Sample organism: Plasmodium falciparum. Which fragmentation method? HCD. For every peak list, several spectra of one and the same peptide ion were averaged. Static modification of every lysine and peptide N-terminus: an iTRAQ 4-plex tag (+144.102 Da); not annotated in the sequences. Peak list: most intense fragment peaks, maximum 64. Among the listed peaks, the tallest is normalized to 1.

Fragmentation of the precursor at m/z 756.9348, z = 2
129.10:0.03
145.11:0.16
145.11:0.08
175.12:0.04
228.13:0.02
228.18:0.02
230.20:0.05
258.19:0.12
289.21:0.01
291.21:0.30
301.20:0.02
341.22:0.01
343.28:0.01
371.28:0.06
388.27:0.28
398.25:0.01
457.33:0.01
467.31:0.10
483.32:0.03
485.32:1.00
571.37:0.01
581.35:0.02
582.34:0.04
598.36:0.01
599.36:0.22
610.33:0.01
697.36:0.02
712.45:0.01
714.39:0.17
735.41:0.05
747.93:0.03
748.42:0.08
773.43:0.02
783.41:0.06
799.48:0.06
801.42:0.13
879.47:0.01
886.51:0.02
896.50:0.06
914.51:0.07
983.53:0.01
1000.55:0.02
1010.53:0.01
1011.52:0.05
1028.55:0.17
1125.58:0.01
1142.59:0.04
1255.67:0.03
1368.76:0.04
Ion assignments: y1 +K = 291.21 | y2 +P = 388.27 | y5 +INP = 712.45 | y6 +S = 799.48 | y9 +NND = 1142.59 | y10 +I = 1255.67 | b1 +L = 258.19 | b2 +I = 371.28 | b3 +N = 485.32 | b4 +N = 599.36 | b5 +D = 714.39 | b6 +S = 801.42 | b7 +I = 914.51 | b8 +N = 1028.55 | b3-H2O = 467.31 | b4-H2O = 581.35 | b4-NH3 = 582.34 | b5-NH3 = 697.36 | b6-H2O = 783.41 | b7-H2O = 896.50 | b8-H2O = 1010.53 | b8-NH3 = 1011.52 | a1 = 230.20 | a2 = 343.28 | a3 = 457.33 | a4 = 571.37 | a6 = 773.43 | a7 = 886.51 | a8 = 1000.55 | precursor-H2O(2+) = 747.93 | precursor-NH3(2+) = 748.42 | int IN = 228.13 | whole tag = 145.11
Hits:
1) LINNDSINPPK (0.99)
Calculated monoisotopic mass: 1511.8551 Da
Matched intensity: 90%
Residues whose order the peaks leave open: none